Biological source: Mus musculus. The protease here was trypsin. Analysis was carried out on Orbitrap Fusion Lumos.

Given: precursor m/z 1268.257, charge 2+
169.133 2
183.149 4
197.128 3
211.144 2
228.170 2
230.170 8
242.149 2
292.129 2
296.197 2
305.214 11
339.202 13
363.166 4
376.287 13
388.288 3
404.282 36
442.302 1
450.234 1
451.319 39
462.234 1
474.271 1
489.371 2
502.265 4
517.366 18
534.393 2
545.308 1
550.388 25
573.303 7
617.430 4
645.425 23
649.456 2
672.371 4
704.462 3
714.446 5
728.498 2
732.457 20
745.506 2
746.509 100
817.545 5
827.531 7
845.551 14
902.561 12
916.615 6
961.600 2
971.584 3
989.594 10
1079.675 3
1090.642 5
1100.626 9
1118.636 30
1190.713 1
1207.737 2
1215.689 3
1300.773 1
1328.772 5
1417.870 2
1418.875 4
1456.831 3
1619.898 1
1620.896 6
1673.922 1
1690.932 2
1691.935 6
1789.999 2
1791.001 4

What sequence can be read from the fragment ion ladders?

The precursor has m/z 1268.257 and charge 2+, which gives a neutral mass of 2534.499 Da.

We read the y series from the C-terminus, starting from water plus a proton (19.018):
y1 451.319: +432.301 = K(+304.21)
y2 550.388: +99.069 = V
y3 649.456: +99.068 = V
y4 746.509: +97.053 = P
y6 916.615: +170.106 = possibly A + V, or G + L/I (order not shown)
y7 1079.675: +163.060 = Y
y8 1207.737: +128.062 = Q
y10 1417.870: +210.133 = possibly L/I + P (order not shown)
Intact peptide (MH+) less the final y ion: 1117.64 = a gap (residues unknown)

b series from the N-terminal end, starting value H+ (1.007):
b1 404.282: +403.275 = V with the terminal +304.21
b2 517.366: +113.084 = L/I
b3 645.425: +128.059 = Q
b4 732.457: +87.032 = S
b6 902.561: +170.104 = possibly A + V, or G + L/I (order not shown)
b7 989.594: +87.033 = S
b8 1118.636: +129.042 = E
b9 1215.689: +97.053 = P
b10 1328.772: +113.083 = L/I
b11 1456.831: +128.059 = Q
b12 1619.898: +163.067 = Y
b13 1690.932: +71.034 = A
b14 1789.999: +99.067 = V

Together the steps give [TMTpro]-VLQS[170.104]SEPLQYAVPVVK[TMTpro], with each open stretch written as its mass. L = Leu or Ile.

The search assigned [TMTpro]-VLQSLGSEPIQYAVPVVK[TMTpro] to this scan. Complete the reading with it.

LG weighs 170.106, for the gap of 170.104.
The peptide's calculated mass is 2534.497 Da.

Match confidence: very strong
Interpreted peaks: {"VP-CO internal": 169.133, "PI-CO internal": 183.149, "VP internal": 197.128, "PI internal": 211.144, "LQ internal": 242.149, "QY internal": 292.129, "VPV internal": 296.197, "tag ion": 305.214, "PIQ internal": 339.202, "QYA internal": 363.166, "a1+": 376.287, "b1+": 404.282, "y1+": 451.319, "QYAV internal": 462.234, "a2+": 489.371, "PIQY internal": 502.265, "b2+": 517.366, "y2+": 550.388, "PIQYA internal": 573.303, "a3+": 617.430, "b3+": 645.425, "y3+": 649.456, "PIQYAV internal": 672.371, "a4+": 704.462, "b4-H2O+": 714.446, "y4-H2O+": 728.498, "b4+": 732.457, "y4+": 746.509, "b5-H2O+": 827.531, "b6+": 902.561, "y6+": 916.615, "a7+": 961.600, "b7-H2O+": 971.584, "b7+": 989.594, "y7+": 1079.675, "a8+": 1090.642, "b8-H2O+": 1100.626, "b8+": 1118.636, "y8-NH3+": 1190.713, "y8+": 1207.737, "b9+": 1215.689, "a10+": 1300.773, "b10+": 1328.772, "y10+": 1417.870, "b11+": 1456.831, "b12+": 1619.898, "b13+": 1690.932, "b14+": 1789.999}